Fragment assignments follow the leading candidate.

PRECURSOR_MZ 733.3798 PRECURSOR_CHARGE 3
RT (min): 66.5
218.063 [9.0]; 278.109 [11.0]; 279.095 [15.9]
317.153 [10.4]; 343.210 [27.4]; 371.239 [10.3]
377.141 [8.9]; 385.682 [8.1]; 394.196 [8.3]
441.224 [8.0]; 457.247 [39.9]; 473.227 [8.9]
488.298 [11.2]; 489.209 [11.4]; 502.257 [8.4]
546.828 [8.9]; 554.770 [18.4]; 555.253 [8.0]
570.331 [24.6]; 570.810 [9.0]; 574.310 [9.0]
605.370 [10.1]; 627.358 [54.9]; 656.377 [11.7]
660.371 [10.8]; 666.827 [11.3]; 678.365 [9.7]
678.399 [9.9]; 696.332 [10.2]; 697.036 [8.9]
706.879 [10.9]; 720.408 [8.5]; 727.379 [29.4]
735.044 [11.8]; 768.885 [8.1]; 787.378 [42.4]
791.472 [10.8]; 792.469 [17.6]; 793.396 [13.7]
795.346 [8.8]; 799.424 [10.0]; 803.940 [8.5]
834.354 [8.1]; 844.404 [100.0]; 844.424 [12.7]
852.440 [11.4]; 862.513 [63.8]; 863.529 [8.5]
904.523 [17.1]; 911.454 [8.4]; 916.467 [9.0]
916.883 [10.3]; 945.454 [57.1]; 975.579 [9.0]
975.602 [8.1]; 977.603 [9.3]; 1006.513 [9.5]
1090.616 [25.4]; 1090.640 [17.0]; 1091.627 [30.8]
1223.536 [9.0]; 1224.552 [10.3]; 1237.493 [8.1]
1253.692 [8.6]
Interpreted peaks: int DY at 279.095, y3 at 343.210, y7-NH3 2+ at 385.682, y7 2+ at 394.196, y4 at 457.247, y9 2+ at 473.227, b10 2+ at 488.298, y10 2+ at 554.770, y5 at 570.331, y6 at 627.358, b7-H2O at 660.371, b7 at 678.399, precursor-H2O 3+ at 727.379, y7 at 787.378, b8 at 791.472, y8 at 844.404, b9 at 862.513, y9 at 945.454, b10 at 975.602, y19 2+ at 1006.513, b11 at 1090.616, b11 iso1 at 1091.627, y11 at 1223.536, b12 at 1253.692
ID: SVALGHLLAIDYTGC[+57.0215]GINPAR (high)
Calculated monoisotopic mass: 2197.1314 Da; Error: -6.3 ppm; Matched intensity: 61%; Backbone bonds with an ion: 13 of 20; From protein: Aquaporin-1 (AQP1, P29972); Location: 175-195; Precursor neutral mass: 2197.118 Da; Order taken from the database: S1-V2, A3-L7, P19-R21

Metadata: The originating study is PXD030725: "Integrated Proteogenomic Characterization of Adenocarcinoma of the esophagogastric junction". Organism of origin: Homo sapiens. Proteomic and phosphoproteomic profiling of esophagogastric junction adenocarcinoma tumors and paired normal adjacent tissues from patients. The design supports tumor versus normal adjacent tissue comparisons and comparison of proteomic subtypes among tumors. Sample conditions: material: esophagogastric junction tissue. The digestion used trypsin. Acquisition instrument: autoflex.